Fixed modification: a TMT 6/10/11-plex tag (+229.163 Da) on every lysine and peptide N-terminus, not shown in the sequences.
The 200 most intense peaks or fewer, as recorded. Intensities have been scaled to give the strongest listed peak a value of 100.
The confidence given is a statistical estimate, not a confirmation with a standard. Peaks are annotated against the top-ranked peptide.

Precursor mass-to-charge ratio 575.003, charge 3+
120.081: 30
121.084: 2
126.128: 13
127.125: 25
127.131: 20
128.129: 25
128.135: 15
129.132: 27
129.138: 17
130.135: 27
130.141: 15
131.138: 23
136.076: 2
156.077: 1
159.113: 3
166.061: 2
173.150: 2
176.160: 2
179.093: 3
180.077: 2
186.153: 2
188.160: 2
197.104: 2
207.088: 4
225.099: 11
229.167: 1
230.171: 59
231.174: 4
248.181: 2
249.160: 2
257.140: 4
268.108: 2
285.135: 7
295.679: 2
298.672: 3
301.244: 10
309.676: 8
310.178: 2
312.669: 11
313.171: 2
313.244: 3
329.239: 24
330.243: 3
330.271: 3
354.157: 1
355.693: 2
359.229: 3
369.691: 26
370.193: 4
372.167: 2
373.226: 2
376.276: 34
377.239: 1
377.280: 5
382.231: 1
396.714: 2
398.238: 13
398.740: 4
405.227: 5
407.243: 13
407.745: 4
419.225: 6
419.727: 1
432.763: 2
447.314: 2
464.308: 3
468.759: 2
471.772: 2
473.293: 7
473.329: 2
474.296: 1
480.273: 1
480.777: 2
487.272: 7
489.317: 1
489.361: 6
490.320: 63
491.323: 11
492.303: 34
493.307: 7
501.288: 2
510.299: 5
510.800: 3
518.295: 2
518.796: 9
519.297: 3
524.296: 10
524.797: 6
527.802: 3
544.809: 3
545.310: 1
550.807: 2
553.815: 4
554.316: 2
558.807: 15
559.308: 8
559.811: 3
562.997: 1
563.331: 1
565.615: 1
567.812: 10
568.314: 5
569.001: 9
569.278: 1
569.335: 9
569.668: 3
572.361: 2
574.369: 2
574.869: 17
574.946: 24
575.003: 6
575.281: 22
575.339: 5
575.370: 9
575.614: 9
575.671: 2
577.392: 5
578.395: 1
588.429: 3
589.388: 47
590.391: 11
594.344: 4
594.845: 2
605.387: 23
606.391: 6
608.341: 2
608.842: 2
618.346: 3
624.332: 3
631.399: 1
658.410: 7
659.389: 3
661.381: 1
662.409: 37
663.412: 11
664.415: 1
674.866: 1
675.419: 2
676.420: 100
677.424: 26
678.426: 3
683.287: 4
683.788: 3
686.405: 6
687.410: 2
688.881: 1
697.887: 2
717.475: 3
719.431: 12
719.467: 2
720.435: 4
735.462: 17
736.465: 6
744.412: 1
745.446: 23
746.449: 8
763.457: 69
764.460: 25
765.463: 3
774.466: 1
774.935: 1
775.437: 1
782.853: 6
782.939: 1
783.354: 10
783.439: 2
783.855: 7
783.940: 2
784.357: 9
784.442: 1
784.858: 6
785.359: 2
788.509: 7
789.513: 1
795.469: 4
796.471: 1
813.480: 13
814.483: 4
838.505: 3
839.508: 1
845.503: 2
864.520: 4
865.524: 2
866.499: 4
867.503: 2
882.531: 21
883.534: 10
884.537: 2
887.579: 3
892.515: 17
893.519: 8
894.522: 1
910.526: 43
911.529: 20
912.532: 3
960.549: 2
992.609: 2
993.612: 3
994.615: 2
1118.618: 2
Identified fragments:
| m/z | ion |
|---|---|
| 376.276 | y1+ |
| 490.320 | y2+ |
| 589.388 | y3+ |
| 676.420 | y4+ |
| 813.480 | y5+ |
| 407.243 | y5++ |
| 960.549 | y6+ |
| 480.777 | y6++ |
| 1118.618 | y8+ |
| 697.887 | y10++ |
| 329.239 | b1+ |
| 492.303 | b2+ |
| 605.387 | b3+ |
| 662.409 | b4+ |
| 763.457 | b5+ |
| 910.526 | b6+ |
| 524.296 | b7++ |
| 567.812 | b8++ |
| 473.293 | y2-NH3+ |
| 572.361 | y3-NH3+ |
| 658.410 | y4-H2O+ |
| 659.389 | y4-NH3+ |
| 795.469 | y5-H2O+ |
| 398.238 | y5-H2O++ |
| 471.772 | y6-H2O++ |
| 550.807 | y8-H2O++ |
| 688.881 | y10-H2O++ |
| 745.446 | b5-H2O+ |
| 892.515 | b6-H2O+ |
| 558.807 | b8-H2O++ |
| 608.341 | b9-H2O++ |
| 301.244 | a1+ |
| 464.308 | a2+ |
| 577.392 | a3+ |
| 735.462 | a5+ |
| 882.531 | a6+ |
| 569.001 | parent-H2O+++ |
| 575.003 | parent+++ |
| 197.104 | int. HS-CO |
| 207.088 | int. HS-H2O |
| 225.099 | int. HS |
| 257.140 | int. FH-CO |
| 285.135 | int. FH |
| 354.157 | int. FHS-H2O |
| 372.167 | int. FHS |
| 120.081 | imm F |
| 136.076 | imm Y |
| 230.171 | whole tag |
| 126.128 | tag reporter |
| 127.125 | tag reporter |
| 127.131 | tag reporter |
| 128.129 | tag reporter |
| 128.135 | tag reporter |
| 129.132 | tag reporter |
| 129.138 | tag reporter |
| 130.135 | tag reporter |
| 130.141 | tag reporter |
| 131.138 | tag reporter |
| 121.084 | imm F isotope |
| 231.174 | whole tag isotope |
| 330.243 | b1+ isotope |
| 377.280 | y1+ isotope |
| 398.740 | y5-H2O++ isotope |
| 407.745 | y5++ isotope |
| 474.296 | y2-NH3+ isotope |
| 491.323 | y2+ isotope |
| 493.307 | b2+ isotope |
| 524.797 | b7++ isotope |
| 559.308 | b8-H2O++ isotope |
| 559.811 | b8-H2O++ 2nd isotope |
| 568.314 | b8++ isotope |
| 569.335 | parent-H2O+++ isotope |
| 569.668 | parent-H2O+++ 2nd isotope |
| 575.339 | parent+++ isotope |
| 575.671 | parent+++ 2nd isotope |
| 578.395 | a3+ isotope |
| 590.391 | y3+ isotope |
| 606.391 | b3+ isotope |
| 608.842 | b9-H2O++ isotope |
| 663.412 | b4+ isotope |
| 664.415 | b4+ 2nd isotope |
| 677.424 | y4+ isotope |
| 678.426 | y4+ 2nd isotope |
| 736.465 | a5+ isotope |
| 746.449 | b5-H2O+ isotope |
| 764.460 | b5+ isotope |
| 765.463 | b5+ 2nd isotope |
| 796.471 | y5-H2O+ isotope |
| 814.483 | y5+ isotope |
| 883.534 | a6+ isotope |
| 884.537 | a6+ 2nd isotope |
| 893.519 | b6-H2O+ isotope |
| 894.522 | b6-H2O+ 2nd isotope |
| 911.529 | b6+ isotope |
| 912.532 | b6+ 2nd isotope |
Matches:
  VYIGTFHSVNK, 99%
Modifications: only the fixed ones
Chemical formula: C75[13C]8H129N17[15N]2O20
Theoretical neutral mass: 1721.9870 Da
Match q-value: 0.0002
Precursor neutral mass: 1721.987 Da
Order not shown by the fragments: none

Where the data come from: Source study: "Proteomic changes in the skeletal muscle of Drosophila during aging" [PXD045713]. The sample under study is from Drosophila melanogaster. Experimental condition: run type: fraction series; strain: w1118; material: thorax (skeletal muscle), male; mixed conditions: age 1 week and 8 weeks; fraction: 14. Protease: trypsin. MS instrument: Orbitrap Fusion | fragmentation: HCD.